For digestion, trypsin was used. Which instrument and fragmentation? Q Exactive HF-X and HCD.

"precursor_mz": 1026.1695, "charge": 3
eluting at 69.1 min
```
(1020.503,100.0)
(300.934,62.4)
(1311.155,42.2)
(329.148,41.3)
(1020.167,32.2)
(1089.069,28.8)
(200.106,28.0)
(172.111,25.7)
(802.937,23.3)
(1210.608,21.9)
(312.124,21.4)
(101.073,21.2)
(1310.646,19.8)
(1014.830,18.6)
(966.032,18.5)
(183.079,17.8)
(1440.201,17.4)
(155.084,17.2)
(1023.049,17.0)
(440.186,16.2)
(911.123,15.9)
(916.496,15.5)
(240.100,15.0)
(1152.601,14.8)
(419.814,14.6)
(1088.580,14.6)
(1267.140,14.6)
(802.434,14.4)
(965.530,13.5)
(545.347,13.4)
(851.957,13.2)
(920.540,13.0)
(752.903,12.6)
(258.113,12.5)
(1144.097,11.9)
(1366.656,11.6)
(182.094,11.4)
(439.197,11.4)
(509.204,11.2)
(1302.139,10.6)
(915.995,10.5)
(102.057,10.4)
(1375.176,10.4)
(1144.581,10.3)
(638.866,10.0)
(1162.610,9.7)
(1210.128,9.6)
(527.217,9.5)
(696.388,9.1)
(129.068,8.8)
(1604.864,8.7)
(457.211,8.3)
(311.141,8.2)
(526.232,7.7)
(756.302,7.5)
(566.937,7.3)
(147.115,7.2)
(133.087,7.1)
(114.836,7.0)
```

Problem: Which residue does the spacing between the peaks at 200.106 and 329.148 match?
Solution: Spacing 129.042 -> glutamate (E), residue mass 129.043.

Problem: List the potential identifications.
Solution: QAEQSNDQMDVQVVNDLNQFLDRLEK
How sure: high

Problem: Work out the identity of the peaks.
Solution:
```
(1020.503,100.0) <p-NH3 3+>
(300.934,62.4) <none>
(1311.155,42.2) <y22 2+ isotope>
(329.148,41.3) <b3>
(1020.167,32.2) <p-H2O 3+>
(1089.069,28.8) <none>
(200.106,28.0) <b2>
(172.111,25.7) <a2>
(802.937,23.3) <y13 2+ isotope>
(1210.608,21.9) <none>
(312.124,21.4) <b3-NH3>
(101.073,21.2) <a1>
(1310.646,19.8) <y22 2+>
(1014.830,18.6) <none>
(966.032,18.5) <y16 2+ isotope>
(183.079,17.8) <b2-NH3>
(1440.201,17.4) <none>
(155.084,17.2) <none>
(1023.049,17.0) <y17 2+>
(440.186,16.2) <b4-NH3>
(911.123,15.9) <none>
(916.496,15.5) <y15 2+ isotope>
(240.100,15.0) <internal-EQ-H2O>
(1152.601,14.8) <y19 2+>
(419.814,14.6) <none>
(1088.580,14.6) <y18 2+>
(1267.140,14.6) <y21 2+>
(802.434,14.4) <y13 2+>
(965.530,13.5) <y16 2+>
(545.347,13.4) <y4>
(851.957,13.2) <y14 2+>
(920.540,13.0) <y7>
(752.903,12.6) <y12 2+>
(258.113,12.5) <internal-EQ>
(1144.097,11.9) <y19-NH3 2+>
(1366.656,11.6) <none>
(182.094,11.4) <b2-H2O>
(439.197,11.4) <b4-H2O>
(509.204,11.2) <none>
(1302.139,10.6) <y22-NH3 2+>
(915.995,10.5) <y15 2+>
(102.057,10.4) <Imm-E>
(1375.176,10.4) <none>
(1144.581,10.3) <none>
(638.866,10.0) <none>
(1162.610,9.7) <none>
(1210.128,9.6) <y20 2+>
(527.217,9.5) <b5-NH3>
(696.388,9.1) <none>
(129.068,8.8) <none>
(1604.864,8.7) <none>
(457.211,8.3) <b4>
(311.141,8.2) <b3-H2O>
(526.232,7.7) <b5-H2O>
(756.302,7.5) <b7-NH3>
(566.937,7.3) <none>
(147.115,7.2) <y1>
(133.087,7.1) <none>
(114.836,7.0) <none>
```

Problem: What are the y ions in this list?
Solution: y1, y4, y7, y12, y13, y14, y15, y16, y17, y18, y19, y20, y21 and y22.

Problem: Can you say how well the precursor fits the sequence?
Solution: Theoretical m/z = 1026.1595, thus error = +9.7 ppm.